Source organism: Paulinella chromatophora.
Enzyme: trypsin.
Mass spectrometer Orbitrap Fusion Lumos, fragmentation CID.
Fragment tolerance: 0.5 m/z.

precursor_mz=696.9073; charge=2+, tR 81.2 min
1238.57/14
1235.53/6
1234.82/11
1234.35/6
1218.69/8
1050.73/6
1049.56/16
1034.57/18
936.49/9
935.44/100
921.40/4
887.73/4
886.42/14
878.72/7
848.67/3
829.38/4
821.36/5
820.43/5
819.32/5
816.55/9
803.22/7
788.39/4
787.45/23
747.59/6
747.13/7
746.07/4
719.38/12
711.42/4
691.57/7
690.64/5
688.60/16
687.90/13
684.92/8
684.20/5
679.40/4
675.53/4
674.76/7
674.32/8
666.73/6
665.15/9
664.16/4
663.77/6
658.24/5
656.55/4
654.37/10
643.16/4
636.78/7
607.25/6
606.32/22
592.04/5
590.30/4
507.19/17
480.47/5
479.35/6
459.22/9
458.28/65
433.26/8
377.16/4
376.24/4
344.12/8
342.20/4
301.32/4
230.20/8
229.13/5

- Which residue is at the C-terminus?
  Arginine [R].

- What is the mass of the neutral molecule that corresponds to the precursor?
  1391.800 Da, found by subtracting 1.00728 from the m/z and multiplying the difference by 2.

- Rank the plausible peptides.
  (+229.16)-NYVITDVIAR
Confidence: 0.99
Alternative assignments: none found

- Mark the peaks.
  [(229.13, "y2-NH3"), (342.20, "y3-NH3"), (344.12, "b1"), (458.28, "y4"), (459.22, "y4+i"), (479.35, "a2"), (507.19, "b2"), (606.32, "b3"), (607.25, "b3+i"), (674.32, "y6"), (687.90, "precursor-H2O²⁺"), (719.38, "b4"), (787.45, "y7"), (788.39, "y7+i"), (820.43, "b5"), (886.42, "y8"), (935.44, "b6"), (936.49, "b6+i"), (1034.57, "b7"), (1049.56, "y9"), (1050.73, "y9+i"), (1218.69, "b9")]

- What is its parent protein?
  leucine--tRNA ligase (leuS, B1X3T6), residues 62 to 71 (other genes whose proteins hold it: 1).

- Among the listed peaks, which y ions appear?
  y4, y6, y7, y8 and y9.